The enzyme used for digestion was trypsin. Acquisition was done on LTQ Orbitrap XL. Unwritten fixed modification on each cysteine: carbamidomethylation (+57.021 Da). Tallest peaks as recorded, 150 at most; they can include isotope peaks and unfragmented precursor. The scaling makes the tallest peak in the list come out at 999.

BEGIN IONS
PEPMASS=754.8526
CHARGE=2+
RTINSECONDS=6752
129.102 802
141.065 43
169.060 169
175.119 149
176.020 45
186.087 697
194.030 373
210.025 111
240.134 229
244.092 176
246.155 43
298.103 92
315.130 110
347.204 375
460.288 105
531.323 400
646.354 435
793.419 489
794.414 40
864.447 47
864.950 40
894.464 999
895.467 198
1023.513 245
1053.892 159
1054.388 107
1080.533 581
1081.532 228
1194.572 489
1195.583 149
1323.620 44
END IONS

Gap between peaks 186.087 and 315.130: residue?
The interval measures 129.043 and matches glutamate (E), residue mass 129.043.

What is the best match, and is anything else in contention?
- ANENGETFDALTAR 99%

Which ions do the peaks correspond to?
894.464: y8, 186.087: b2, 1080.533: y10, 793.419: y7, 1194.572: y11, 646.354: y6, 531.323: y5, 347.204: y3, 1023.513: y9, 1081.532: y10 M+1, 895.467: y8 M+1, 244.092: internal-NE, 169.060: b2-NH3, 175.119: y1, 1195.583: y11 M+1, 315.130: b3, 460.288: y4, 298.103: b3-NH3, 1323.620: y12, 246.155: y2

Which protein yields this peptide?
Cysteine--tRNA ligase (cysS, Q88IU4), residues 78 to 91.

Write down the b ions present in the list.
b2 and b3.

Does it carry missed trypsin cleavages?
There are none.